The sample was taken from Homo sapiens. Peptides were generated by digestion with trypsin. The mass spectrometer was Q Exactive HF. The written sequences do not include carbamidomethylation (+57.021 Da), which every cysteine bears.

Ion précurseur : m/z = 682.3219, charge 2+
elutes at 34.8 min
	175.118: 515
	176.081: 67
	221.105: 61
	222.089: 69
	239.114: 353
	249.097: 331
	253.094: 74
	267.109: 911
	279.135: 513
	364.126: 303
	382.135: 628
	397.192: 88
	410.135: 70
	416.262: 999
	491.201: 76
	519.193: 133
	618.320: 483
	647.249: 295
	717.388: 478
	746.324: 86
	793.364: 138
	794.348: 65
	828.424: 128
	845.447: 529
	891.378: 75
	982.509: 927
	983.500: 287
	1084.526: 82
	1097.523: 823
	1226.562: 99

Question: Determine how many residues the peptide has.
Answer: 12 residues long.

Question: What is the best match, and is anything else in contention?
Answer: HEDHQVSDGALR
Chance of being right: 99%

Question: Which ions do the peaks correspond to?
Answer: y1 (175.118) | a2 (239.114) | b2-H2O (249.097) | internal-DH (253.094) | b2 (267.109) | b3-H2O (364.126) | b3 (382.135) | y4 (416.262) | a4 (491.201) | b4 (519.193) | y6 (618.320) | b5 (647.249) | y7 (717.388) | b6 (746.324) | y8-NH3 (828.424) | y8 (845.447) | y9 (982.509) | y10 (1097.523) | y11 (1226.562)

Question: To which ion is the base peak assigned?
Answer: The ion y4 accounts for m/z 416.262: the last 4 residues (GALR), charge 1+.

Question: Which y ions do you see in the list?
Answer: y1, y4, y6, y7, y8, y9, y10 and y11.

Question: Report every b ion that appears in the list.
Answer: b2, b3, b4, b5 and b6.